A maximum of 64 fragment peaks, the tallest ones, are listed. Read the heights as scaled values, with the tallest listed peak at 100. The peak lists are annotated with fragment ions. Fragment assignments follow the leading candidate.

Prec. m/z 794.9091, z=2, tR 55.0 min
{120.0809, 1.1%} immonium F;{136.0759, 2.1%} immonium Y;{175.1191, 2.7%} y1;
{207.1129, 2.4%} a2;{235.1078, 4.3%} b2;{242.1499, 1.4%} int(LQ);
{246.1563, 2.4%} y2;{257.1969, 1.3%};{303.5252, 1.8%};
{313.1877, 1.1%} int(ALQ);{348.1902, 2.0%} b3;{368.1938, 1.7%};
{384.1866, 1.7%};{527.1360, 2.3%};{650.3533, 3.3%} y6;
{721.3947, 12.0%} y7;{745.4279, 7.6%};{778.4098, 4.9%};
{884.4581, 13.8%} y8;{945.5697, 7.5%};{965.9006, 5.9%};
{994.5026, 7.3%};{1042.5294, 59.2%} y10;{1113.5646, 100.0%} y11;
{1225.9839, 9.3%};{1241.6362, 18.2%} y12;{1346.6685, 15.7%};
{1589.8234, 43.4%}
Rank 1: YALQAGTYASLGFAR
Estimated confidence: 99%
Mods: none
Cleavages seen: 9 of 14
Protein match: Uncharacterized protein (CHLRE_05g244950v5, A8I5F7)
Residues: 164-178
Protein's organism: Chlamydomonas reinhardtii
Stretches of unproven order: Y1-A2, G6-T7, S10-F13

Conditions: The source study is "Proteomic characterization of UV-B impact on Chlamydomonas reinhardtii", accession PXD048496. Species: Chlamydomonas reinhardtii. Recorded for this sample: material: cells, membrane-enriched pellet; treatment: control (UV-B blocked); time: 16 h; medium: High Salt Medium. Proteins were cut into peptides with trypsin. For these measurements the instrument was Q Exactive HF.